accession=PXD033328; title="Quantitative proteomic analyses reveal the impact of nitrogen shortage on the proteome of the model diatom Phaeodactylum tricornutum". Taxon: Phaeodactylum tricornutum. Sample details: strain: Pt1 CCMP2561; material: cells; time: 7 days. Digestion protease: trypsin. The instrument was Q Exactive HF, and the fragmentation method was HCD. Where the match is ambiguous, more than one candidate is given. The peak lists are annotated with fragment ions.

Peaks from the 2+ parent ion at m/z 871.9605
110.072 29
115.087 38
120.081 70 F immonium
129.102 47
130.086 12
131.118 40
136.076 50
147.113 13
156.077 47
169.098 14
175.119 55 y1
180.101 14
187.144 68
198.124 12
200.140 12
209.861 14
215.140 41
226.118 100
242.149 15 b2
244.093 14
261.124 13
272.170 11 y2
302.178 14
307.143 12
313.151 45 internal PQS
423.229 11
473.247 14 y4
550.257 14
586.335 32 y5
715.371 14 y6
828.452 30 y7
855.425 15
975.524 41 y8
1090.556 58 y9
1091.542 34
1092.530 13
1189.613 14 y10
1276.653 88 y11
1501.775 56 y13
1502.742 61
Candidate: LQPQSVDFLEISNPR - near certain
PTMs: none
Molecular formula: C77H123N21O25
Precursor mass error: +3.8 ppm
Share of listed intensity explained: 42%
Backbone bonds with an ion: 11 of 14
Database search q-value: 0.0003
Protein: Ubiquitin fusion degradation protein (hUfd1, B7FTW2)
Residues: 122-136
Precursor neutral mass: 1741.906 Da
Stretches of unproven order: L1-Q2, P3-Q4, S12-N13